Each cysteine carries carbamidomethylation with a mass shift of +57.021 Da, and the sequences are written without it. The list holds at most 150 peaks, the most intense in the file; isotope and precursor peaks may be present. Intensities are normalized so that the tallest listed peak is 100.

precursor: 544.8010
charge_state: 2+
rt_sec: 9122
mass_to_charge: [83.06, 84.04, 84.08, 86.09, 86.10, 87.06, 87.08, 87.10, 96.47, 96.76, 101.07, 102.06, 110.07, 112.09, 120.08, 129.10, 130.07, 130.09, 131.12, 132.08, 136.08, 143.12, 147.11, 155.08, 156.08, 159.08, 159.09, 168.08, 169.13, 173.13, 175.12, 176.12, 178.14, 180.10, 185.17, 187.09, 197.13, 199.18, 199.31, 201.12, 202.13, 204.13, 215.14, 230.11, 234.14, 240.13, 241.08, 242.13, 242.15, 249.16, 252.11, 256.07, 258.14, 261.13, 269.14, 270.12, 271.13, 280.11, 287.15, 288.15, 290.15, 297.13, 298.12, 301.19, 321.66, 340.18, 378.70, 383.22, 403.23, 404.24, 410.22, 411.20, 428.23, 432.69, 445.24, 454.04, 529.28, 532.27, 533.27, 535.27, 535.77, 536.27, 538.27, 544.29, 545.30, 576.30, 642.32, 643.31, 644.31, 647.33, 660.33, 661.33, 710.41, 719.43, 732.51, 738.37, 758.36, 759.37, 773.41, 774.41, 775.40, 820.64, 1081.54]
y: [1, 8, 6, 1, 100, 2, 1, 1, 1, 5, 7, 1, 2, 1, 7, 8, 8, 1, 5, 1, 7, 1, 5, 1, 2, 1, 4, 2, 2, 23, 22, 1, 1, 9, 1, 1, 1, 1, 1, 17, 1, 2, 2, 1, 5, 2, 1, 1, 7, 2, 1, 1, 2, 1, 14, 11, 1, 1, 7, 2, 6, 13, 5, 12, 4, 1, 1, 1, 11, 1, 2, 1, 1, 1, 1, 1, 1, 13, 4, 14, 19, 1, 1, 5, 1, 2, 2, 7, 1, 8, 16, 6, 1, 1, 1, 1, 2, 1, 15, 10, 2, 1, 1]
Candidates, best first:
1) SLLQALNDSK (prob. 0.99)
Chemical formula: C46H81N13O17
Theoretical neutral mass: 1087.5873 Da
Share of listed intensity explained: 37%
Bond coverage: 6 of 9
Precursor neutral mass: 1087.587 Da
Explained peaks:
84.04  Imm-Q-NH3
84.08  Imm-K-NH3
86.10  Imm-L/I
87.06  Imm-N
87.10  Imm-L/I isotope
101.07  Imm-Q
129.10  y1-H2O
130.09  y1-NH3
147.11  y1
173.13  a2
201.12  b2
202.13  b2 isotope
234.14  y2
576.30  y5
647.33  y6
775.40  y7
Probably co-isolated: QWLQEIDR/2 at m/z 544.28, with y1 175.12, y2 290.15, y3 403.23, b3 428.23, y4 532.27, y5 660.33, y6 773.41

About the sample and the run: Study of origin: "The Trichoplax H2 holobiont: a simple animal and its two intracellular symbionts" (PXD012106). The sample analysed here came from Trichoplax sp. H2. Recorded for this sample: material: whole animals. Peptides were produced with trypsin as the protease. The instrument in this experiment was Q Exactive; ions were fragmented by HCD.